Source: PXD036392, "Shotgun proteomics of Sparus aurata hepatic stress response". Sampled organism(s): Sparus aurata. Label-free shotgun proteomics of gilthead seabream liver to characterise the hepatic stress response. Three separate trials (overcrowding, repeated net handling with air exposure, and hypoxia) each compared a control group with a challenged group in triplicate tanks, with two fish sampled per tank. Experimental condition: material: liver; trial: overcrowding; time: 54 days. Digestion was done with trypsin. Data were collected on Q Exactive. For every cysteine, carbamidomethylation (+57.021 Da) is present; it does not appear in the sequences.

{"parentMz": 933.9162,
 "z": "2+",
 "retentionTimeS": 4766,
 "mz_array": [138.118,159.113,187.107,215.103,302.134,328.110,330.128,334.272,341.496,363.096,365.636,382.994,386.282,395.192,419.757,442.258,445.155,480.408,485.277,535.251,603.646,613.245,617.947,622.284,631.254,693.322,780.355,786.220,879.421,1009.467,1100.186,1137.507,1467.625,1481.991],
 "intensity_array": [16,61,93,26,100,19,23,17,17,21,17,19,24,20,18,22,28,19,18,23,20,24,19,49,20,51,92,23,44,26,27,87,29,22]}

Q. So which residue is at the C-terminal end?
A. Lysine (K).

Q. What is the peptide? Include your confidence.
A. SVDVDDVEEVSASCDIK
Estimated probability: 99%

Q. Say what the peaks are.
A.
159.113 → a2+
187.107 → b2+
215.103 → int(VD)
302.134 → b3+
330.128 → int(DVD)
363.096 → int(SCD)
445.155 → int(DVDD)
535.251 → y4+
613.245 → b6-H2O+
622.284 → y5+
631.254 → b6+
693.322 → y6+
780.355 → y7+
879.421 → y8+
1137.507 → y10+

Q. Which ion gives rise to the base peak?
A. m/z 302.134, ion b3+, the first 3 residues (SVD), charge 1+.

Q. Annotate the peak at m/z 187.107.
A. m/z 187.107 is due to b2+, that is, the first 2 residues (SV), charge 1+.